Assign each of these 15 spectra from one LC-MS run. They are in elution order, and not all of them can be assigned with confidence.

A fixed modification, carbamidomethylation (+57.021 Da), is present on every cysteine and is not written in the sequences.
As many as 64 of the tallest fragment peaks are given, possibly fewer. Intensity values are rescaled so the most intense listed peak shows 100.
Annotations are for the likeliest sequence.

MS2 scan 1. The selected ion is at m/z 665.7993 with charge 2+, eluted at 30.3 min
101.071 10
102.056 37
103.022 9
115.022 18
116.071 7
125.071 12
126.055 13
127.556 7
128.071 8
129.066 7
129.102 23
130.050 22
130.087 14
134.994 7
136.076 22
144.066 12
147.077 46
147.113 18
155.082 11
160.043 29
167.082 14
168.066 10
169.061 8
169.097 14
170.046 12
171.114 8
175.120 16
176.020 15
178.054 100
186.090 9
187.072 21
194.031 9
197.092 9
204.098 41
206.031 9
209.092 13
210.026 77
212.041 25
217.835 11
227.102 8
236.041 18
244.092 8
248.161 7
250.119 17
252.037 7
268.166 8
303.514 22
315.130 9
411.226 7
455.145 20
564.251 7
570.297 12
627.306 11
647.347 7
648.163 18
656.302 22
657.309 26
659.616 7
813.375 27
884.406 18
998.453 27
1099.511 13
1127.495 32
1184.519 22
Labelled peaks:
147.077  y1 +Q
204.098  y2 +G
627.306  b5
813.375  b7 +GE
884.406  b8 +A
998.453  b9 +N
1127.495  b10 +E
564.251  b10++
1184.519  b11 +G
129.066  y1-H2O
130.050  y1-NH3
187.072  y2-NH3
315.130  y3-H2O
244.092  internal GGE
101.071  immonium Q
102.056  immonium E
Top candidate: [+42.0106]-REELGGEANEGQ
Confidence: weak
Close rivals: nothing close

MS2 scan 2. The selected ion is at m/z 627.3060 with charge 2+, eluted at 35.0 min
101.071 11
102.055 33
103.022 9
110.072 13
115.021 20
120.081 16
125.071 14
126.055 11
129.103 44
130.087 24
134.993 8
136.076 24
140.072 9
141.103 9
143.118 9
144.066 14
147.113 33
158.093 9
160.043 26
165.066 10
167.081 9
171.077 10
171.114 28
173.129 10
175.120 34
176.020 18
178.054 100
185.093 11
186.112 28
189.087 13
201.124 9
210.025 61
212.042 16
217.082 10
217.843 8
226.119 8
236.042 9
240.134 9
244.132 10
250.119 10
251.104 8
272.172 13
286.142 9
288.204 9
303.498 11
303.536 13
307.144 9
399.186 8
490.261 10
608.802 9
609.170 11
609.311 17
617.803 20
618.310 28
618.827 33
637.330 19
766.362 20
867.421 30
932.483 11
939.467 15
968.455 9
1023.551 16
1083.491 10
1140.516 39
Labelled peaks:
147.113  y1 +K
490.261  y4 +NTQ
637.330  y5 +F
766.362  y6 +E
867.421  y7 +T
968.455  y8 +T
1083.491  y9 +N[+0.9840]
1140.516  y10 +G
171.114  b2 +IG
286.142  b3 +N[+0.9840]
129.103  y1-H2O
130.087  y1-NH3
143.118  a2
101.071  immonium Q
102.055  immonium E
120.081  immonium F
Top candidate: IGN[+0.9840]TTEFNTQK
Confidence: very strong
Close rivals: nothing close
Calculated mass: 1252.5935 Da | Residues whose order the peaks leave open: N8-Q10

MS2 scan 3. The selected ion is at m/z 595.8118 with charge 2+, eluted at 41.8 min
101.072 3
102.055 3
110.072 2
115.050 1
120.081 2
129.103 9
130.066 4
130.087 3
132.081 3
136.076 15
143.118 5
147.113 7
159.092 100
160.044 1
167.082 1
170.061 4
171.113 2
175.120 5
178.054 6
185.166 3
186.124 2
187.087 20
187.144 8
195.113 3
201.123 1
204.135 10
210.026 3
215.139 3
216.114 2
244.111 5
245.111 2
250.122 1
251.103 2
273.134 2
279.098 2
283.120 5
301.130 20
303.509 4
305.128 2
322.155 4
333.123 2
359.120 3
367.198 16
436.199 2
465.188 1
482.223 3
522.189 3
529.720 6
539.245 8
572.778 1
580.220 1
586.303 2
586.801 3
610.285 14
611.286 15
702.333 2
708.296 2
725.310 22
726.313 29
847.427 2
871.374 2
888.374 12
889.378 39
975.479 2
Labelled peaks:
147.113  y1 +K
847.427  y7
975.479  y8 +Q
215.139  b2 +TL
129.103  y1-H2O
130.087  y1-NH3
187.144  a2
586.303  precursor-H2O++
586.801  precursor-NH3++
101.072  immonium Q
120.081  immonium F
136.076  immonium Y
Top candidate: TLQSYTTTFK isolated at M+1
Confidence: very weak
Close rivals: nothing close

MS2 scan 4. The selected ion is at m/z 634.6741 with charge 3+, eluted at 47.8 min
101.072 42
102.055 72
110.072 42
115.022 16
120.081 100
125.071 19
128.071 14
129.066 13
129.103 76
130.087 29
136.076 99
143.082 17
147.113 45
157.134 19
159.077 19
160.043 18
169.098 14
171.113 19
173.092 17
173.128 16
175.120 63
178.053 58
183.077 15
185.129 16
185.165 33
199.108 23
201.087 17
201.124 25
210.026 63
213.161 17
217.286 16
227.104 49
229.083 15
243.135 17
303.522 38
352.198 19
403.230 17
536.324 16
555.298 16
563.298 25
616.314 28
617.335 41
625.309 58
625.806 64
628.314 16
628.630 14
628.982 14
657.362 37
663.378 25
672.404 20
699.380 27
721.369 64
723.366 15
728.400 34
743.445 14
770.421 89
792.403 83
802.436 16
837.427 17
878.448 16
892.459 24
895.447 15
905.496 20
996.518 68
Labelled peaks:
175.120  y1 +R
563.298  y4 +M[+15.9949]LQ
721.369  y6 +SA
792.403  y7 +A
905.496  y8 +I
352.198  b3 +LTH
536.324  b5 +LA
699.380  b6 +Y
770.421  b7 +A
996.518  b9 +PE
555.298  b10++ +I
101.072  immonium Q
102.055  immonium E
110.072  immonium H
136.076  immonium Y
Top candidate: LTHLAYAPEIASAM[+15.9949]LQR isolated at M+1
Confidence: very strong
Close rivals: nothing close
Calculated mass: 1899.9877 Da | Residues whose order the peaks leave open: L1-H3, L4-A5, P8-E9, S12-A13, M14-Q16

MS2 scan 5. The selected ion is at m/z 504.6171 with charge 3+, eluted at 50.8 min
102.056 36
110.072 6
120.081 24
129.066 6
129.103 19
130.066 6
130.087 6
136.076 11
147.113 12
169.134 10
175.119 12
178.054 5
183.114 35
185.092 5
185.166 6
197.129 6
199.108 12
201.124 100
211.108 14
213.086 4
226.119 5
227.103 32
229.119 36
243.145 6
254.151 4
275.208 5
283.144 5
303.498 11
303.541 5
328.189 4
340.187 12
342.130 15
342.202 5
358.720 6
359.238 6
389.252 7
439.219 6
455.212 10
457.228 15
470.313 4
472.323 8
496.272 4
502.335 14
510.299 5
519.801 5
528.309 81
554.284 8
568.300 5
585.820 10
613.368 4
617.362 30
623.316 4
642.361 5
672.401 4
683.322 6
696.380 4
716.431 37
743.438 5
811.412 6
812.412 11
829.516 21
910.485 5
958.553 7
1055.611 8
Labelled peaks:
147.113  y1 +K
275.208  y2 +K
389.252  y3 +N
502.335  y4 +I
617.362  y5 +D
716.431  y6 +V
358.720  y6++
829.516  y7 +L
958.553  y8 +E
1055.611  y9 +P
528.309  y9++
585.820  y10++ +D
642.361  y11++ +L
229.119  b2 +[+27.9949]-TV
342.202  b3 +L
457.228  b4 +D
554.284  b5 +P
683.322  b6 +E
129.103  y1-H2O
130.087  y1-NH3
519.801  y9-NH3++
211.108  b2-H2O
439.219  b4-H2O
102.056  a1
201.124  a2
185.092  internal DP-CO
199.108  internal PE-CO
213.086  internal DP
227.103  internal PE
243.145  internal NK
328.189  internal VLD
340.187  internal PEL
342.130  internal DPE
455.212  internal LDPE
Top candidate: [+27.9949]-TVLDPELVDINKK
Confidence: moderate
Close rivals: nothing close

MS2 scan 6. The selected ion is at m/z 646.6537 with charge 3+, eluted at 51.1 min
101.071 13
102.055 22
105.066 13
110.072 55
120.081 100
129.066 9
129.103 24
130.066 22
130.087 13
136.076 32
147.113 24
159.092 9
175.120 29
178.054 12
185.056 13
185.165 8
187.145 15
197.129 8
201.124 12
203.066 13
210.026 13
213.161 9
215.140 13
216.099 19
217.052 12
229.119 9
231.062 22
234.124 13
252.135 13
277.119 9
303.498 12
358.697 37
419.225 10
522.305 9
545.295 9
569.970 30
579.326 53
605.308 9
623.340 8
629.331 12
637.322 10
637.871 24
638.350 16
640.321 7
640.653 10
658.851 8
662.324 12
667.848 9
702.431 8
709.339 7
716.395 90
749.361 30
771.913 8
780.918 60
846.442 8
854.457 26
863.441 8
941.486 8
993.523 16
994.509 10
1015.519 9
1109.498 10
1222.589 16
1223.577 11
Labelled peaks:
175.120  y1 +R
522.305  y4 +FVT
579.326  y5 +G
716.395  y6 +H
358.697  y6++
545.295  y9++ +P[+15.9949]FI
623.340  y10++ +R
780.918  y13++ +ESV
854.457  y14++ +F
569.970  y14+++
231.062  b2 +DD
1109.498  b9
1222.589  b10 +I
771.913  y13-H2O++
203.066  a2
640.653  precursor-H2O+++
201.124  internal VT
277.119  internal FE
102.055  immonium E
110.072  immonium H
120.081  immonium F
Top candidate: DDFESVRP[+15.9949]FIHGFVTR
Confidence: moderate
Close rivals: nothing close

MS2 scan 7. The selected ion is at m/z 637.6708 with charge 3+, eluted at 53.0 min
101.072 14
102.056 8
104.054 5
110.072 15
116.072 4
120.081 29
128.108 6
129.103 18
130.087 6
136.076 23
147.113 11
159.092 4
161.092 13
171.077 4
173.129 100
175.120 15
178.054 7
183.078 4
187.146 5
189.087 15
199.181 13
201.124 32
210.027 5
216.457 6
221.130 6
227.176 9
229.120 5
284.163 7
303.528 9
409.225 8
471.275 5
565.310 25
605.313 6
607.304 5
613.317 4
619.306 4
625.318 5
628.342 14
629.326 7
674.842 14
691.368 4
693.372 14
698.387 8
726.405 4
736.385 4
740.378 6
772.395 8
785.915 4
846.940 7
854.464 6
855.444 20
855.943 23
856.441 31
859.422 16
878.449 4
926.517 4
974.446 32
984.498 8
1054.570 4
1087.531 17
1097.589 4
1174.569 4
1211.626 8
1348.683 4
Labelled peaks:
175.120  y1 +R
409.225  y3 +FS
565.310  y5 +GV
693.372  y6 +Q
856.441  y7 +Y
984.498  y8 +Q
1097.589  y9 +L
1211.626  y10 +N
1348.683  y11 +H
674.842  y11++
855.444  y14++ +FTI
201.124  b2 +TV
926.517  b8
1054.570  b9 +Q
846.940  y14-NH3++
173.129  a2
101.072  immonium Q
110.072  immonium H
120.081  immonium F
136.076  immonium Y
855.943  y14++ isotope
Top candidate: TVFTIHNLQYQGVFSR isolated at M+1
Confidence: very strong
Close rivals: nothing close
Calculated mass: 1908.9846 Da | Residues whose order the peaks leave open: T1-V2, F3-I5, G12-V13, F14-S15

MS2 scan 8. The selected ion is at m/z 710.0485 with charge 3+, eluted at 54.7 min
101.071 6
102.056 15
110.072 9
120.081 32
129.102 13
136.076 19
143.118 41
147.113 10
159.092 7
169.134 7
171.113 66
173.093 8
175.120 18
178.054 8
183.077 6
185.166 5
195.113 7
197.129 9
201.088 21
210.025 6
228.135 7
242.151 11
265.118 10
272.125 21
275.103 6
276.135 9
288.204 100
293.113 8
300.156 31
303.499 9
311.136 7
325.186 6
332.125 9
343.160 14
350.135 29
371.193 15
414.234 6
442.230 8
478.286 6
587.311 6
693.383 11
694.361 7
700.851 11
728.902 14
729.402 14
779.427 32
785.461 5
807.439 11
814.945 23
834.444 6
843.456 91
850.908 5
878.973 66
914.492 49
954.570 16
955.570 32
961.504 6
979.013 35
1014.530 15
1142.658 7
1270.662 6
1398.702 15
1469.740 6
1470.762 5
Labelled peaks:
175.120  y1 +R
288.204  y2 +I
587.311  y5 +PSD
693.383  y12++
728.902  y13++ +A
779.427  y14++ +T
814.945  y15++ +A
843.456  y16++ +G
878.973  y17++ +A
914.492  y18++ +A
979.013  y19++ +E
1014.530  y20++ +A
171.113  b2 +VA
300.156  b3 +E
371.193  b4 +A
442.230  b5 +A
834.444  y16-H2O++
143.118  a2
414.234  a5
169.134  internal VP-CO
173.093  internal AT
183.077  internal AE-H2O
197.129  internal VP
201.088  internal AE
272.125  internal AEA
343.160  internal AEAA
102.056  immonium E
729.402  y13++ isotope
Top candidate: VAEAAGATAVMALERVPSDIR isolated at M+1
Confidence: very strong
Close rivals: nothing close
Calculated mass: 2126.1154 Da | Residues whose order the peaks leave open: V10-V16, P17-D19

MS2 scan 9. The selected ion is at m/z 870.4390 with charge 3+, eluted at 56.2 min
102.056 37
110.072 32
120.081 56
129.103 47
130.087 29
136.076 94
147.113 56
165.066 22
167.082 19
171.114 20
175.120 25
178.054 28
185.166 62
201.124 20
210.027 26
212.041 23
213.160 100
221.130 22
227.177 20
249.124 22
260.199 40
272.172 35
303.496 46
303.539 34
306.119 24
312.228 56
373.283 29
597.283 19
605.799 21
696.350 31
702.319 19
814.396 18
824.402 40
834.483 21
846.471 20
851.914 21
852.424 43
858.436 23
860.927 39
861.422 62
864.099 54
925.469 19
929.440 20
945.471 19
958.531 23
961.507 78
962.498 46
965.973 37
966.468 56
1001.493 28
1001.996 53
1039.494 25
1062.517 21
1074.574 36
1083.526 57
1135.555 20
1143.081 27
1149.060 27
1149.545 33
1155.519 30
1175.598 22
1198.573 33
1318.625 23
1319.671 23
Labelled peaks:
175.120  y1 +R
272.172  y2 +P
1062.517  y8
1175.598  y9 +L
824.402  y14++
966.468  y17++ +GQV
1001.996  y18++ +A
1083.526  y19++ +Y
1198.573  y21++ +VM
213.160  b2 +VI
312.228  b3 +V
961.507  b9
929.440  y16-NH3++
185.166  a2
864.099  precursor-H2O+++
171.114  internal VA
201.124  internal SL
102.056  immonium E
110.072  immonium H
120.081  immonium F
136.076  immonium Y
Top candidate: VIVMYAGQVAEQGSLHDIFYN[+0.9840]PR isolated at M+1
Confidence: moderate
Close rivals: VIVMYAGQVAEQ[+0.9840]GSLHDIFYNPR isolated at M+1 - very weak

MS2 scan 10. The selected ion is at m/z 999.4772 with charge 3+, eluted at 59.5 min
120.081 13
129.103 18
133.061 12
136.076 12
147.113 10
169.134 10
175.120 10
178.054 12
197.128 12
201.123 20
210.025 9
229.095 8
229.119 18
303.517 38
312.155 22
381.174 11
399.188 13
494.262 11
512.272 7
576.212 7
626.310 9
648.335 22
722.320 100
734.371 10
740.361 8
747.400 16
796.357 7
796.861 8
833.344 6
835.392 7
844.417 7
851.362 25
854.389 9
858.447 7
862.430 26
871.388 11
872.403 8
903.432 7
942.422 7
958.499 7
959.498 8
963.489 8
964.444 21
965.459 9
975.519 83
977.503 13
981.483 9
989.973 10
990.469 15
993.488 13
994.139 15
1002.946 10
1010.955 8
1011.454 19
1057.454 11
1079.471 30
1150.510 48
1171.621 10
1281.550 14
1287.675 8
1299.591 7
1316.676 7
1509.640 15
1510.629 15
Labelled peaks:
147.113  y1 +K
722.320  y5
851.362  y6 +E
964.444  y7 +L
1079.471  y8 +D
1150.510  y9 +A
1281.550  y10 +M
1011.454  y17++
229.119  b2 +DI
734.371  b6
862.430  b7 +Q
975.519  b8 +I
858.447  b15++
129.103  y1-H2O
833.344  y6-H2O
796.357  y13-H2O++
796.861  y13-NH3++
1002.946  y17-NH3++
844.417  b7-H2O
958.499  b8-NH3
201.123  a2
993.488  precursor-H2O+++
576.212  internal EPW[+31.9898]M
136.076  immonium Y
959.498  b8-NH3 isotope
Top candidate: DIVDKYQIPIDSINTMADLEPW[+31.9898]MEK
Confidence: very weak
Close rivals: DIVDKYQIPIDSINTMADLEPWM[+31.9898]EK - very weak
The doubt is over which residue is modified.

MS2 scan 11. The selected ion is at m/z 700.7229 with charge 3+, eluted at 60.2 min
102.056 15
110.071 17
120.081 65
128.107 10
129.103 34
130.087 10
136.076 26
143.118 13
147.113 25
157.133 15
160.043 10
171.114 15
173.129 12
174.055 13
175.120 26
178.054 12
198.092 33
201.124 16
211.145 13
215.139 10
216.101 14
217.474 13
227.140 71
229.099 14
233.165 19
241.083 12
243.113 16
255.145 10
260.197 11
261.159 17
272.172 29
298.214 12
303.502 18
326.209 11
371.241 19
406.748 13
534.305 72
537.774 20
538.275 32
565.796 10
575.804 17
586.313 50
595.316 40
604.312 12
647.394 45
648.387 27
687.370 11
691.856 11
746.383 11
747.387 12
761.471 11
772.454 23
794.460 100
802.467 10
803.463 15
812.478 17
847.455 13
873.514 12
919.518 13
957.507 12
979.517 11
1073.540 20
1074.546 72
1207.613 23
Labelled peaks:
175.120  y1 +R
272.172  y2 +P
371.241  y3 +V
534.305  y4 +Y
647.394  y5 +L
794.460  y6 +F
648.387  b7
761.471  b8 +L
575.804  b11++ +W[+31.9898]NG
1207.613  b12 +G
604.312  b12++
255.145  y2-NH3
595.316  b12-H2O++
157.133  a2
110.071  immonium H
120.081  immonium F
136.076  immonium Y
Top candidate: LAALHAALW[+31.9898]NGGVFLYVPR
Confidence: strong
Close rivals: nothing close
Calculated mass: 2099.1316 Da | Residues whose order the peaks leave open: L1-A7, W9-G11

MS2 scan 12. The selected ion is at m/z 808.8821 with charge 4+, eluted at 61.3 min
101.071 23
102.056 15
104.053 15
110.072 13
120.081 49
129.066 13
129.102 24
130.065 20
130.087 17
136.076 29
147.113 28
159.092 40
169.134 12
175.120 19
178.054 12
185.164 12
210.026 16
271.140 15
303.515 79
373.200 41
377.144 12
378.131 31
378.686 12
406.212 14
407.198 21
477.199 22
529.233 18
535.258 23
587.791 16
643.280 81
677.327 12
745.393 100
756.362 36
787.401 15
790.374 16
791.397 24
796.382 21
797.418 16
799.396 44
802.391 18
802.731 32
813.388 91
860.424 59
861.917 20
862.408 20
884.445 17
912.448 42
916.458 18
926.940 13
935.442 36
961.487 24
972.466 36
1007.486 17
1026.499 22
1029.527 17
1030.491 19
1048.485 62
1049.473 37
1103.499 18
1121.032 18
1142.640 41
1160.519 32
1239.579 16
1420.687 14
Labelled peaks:
147.113  y1 +K
406.212  y3 +CV
535.258  y4 +E
745.393  y6 +PI
373.200  y6++
860.424  y7 +D
1048.485  y9 +GM
972.466  y16++
1103.499  y18++ +FD
1160.519  y19++ +N
529.233  b5
643.280  b6 +N
756.362  b7 +I
378.686  b7++
813.388  b8 +G
407.198  b8++
912.448  b9 +V
1026.499  b10 +N
861.917  b16++
935.442  b17++ +F
1121.032  b20++ +WQG
129.102  y1-H2O
130.087  y1-NH3
926.940  b17-NH3++
129.066  internal AG
271.140  internal GVN
377.144  internal NFD
101.071  immonium Q
102.056  immonium E
104.053  immonium M
110.072  immonium H
120.081  immonium F
159.092  immonium W
Top candidate: REAGDNIGVNFDPSHLFWQGMDPIECVK isolated at M+1
Confidence: very strong
Close rivals: nothing close
Calculated mass: 3230.4914 Da | Residues whose order the peaks leave open: R1-D5, F11-D12, P13-L16, W18-Q19, P23-I24, C26-V27

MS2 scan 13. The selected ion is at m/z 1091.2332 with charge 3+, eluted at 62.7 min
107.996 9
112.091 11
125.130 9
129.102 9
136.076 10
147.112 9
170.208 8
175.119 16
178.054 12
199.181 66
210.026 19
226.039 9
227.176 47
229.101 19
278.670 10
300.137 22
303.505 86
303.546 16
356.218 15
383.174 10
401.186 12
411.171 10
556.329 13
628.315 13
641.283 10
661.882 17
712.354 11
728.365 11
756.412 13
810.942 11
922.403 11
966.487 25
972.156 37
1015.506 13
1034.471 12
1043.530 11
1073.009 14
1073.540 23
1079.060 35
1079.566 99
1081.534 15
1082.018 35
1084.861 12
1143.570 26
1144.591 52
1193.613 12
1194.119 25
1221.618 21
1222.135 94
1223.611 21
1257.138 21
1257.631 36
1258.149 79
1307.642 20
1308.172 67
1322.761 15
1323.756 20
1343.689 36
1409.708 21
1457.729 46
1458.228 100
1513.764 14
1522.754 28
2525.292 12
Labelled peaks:
175.119  y1 +R
556.329  y4 +RPQ
278.670  y4++
1322.761  y12
661.882  y12++
1079.060  y20++
1143.570  y21++ +E
1221.618  y23++ +GV
1257.138  y24++ +A
227.176  b2 +II
356.218  b3 +E
199.181  a2
136.076  immonium Y
1079.566  y20++ isotope
1257.631  y24++ isotope
1323.756  y12 isotope
Top candidate: IIEPMATAGVEPLASMGYDAPLAVLSDRPQR isolated at M+3
Confidence: moderate
Close rivals: IIEPMATAGVEPLASMGYDAPLAVLSDRPQ[+0.9840]R isolated at M+2 - very weak
The 1 Da shift has two readings: isotope or deamidation.

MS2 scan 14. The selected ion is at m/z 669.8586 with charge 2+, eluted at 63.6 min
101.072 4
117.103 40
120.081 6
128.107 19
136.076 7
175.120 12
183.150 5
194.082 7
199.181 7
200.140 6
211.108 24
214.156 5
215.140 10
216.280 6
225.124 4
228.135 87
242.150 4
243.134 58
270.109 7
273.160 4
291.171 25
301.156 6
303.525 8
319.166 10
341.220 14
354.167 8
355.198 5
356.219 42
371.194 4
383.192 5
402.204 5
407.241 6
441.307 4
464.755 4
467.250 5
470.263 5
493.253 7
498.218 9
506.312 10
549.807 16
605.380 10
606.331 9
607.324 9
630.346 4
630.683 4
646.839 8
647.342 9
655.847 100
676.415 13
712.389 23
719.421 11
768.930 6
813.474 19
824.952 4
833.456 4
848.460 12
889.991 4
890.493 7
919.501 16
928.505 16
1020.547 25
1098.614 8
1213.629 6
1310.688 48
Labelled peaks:
175.120  y1 +R
493.253  y4 +NFG
606.331  y5 +L
719.421  y6 +L
848.460  y7 +E
919.501  y8 +A
1020.547  y9 +T
319.166  b2 +[+42.0106]-LY
301.156  b2-H2O
402.204  b3-H2O
128.107  a1
291.171  a2
120.081  immonium F
136.076  immonium Y
Top candidate: [+42.0106]-LYTAELLNFGR
Confidence: moderate
Close rivals: nothing close

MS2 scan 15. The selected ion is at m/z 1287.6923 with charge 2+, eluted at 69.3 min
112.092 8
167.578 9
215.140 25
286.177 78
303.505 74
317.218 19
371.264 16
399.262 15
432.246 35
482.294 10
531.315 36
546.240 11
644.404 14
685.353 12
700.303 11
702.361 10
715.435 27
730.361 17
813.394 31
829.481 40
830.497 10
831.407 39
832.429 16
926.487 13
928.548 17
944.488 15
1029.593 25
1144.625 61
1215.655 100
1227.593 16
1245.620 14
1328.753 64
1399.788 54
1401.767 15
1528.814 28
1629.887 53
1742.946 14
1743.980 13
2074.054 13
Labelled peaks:
317.218  y3 +AVK
432.246  y4 +D
531.315  y5 +V
644.404  y6 +I
715.435  y7 +A
829.481  y8 +N
928.548  y9 +V
1029.593  y10 +T
1144.625  y11 +D
1215.655  y12 +A
1328.753  y13 +L
1399.788  y14 +A
1528.814  y15 +E
1629.887  y16 +T
1742.946  y17 +I
2074.054  y20 +SDE
215.140  b2 +TL
286.177  b3 +A
399.262  b4 +I
702.361  b7 +TSD
831.407  b8 +E
944.488  b9 +I
1245.620  b12 +TEA
482.294  b5-H2O
813.394  b8-H2O
926.487  b9-H2O
1227.593  b12-H2O
371.264  a4
Top candidate: TLAITSDEITEALADTVNAIVDAVK isolated at M+1
Confidence: very strong
Close rivals: nothing close
Calculated mass: 2572.3483 Da | Residues whose order the peaks leave open: T1-L2, S6-D7, A23-K25

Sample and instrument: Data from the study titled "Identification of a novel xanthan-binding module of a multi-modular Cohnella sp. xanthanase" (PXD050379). Sample species: Cohnella sp. A xanthan-degrading Cohnella sp. isolate from spoiled food thickener was grown on LB, glucose mineral medium or xanthan mineral medium. Culture supernatant secretomes (three biological replicates per medium) were compared by label-free proteomics to find xanthan-induced enzymes, leading to the xanthanase CspXan9 and its novel CBM66 xanthan-binding module. Culture supernatants in LDS buffer, short NuPAGE run, in-gel trypsin digestion; nanoLC C18 110 min gradient on Q Exactive HF-X, positive DDA HCD; MaxQuant LFQ. Conditions of this sample: strain: 56 VKM B-36720; genome: JAZDQE000000000; material: culture supernatant (secretome); extract: in-gel tryptic digest. Proteins were proteolysed with trypsin. MS2 fragmentation method: HCD.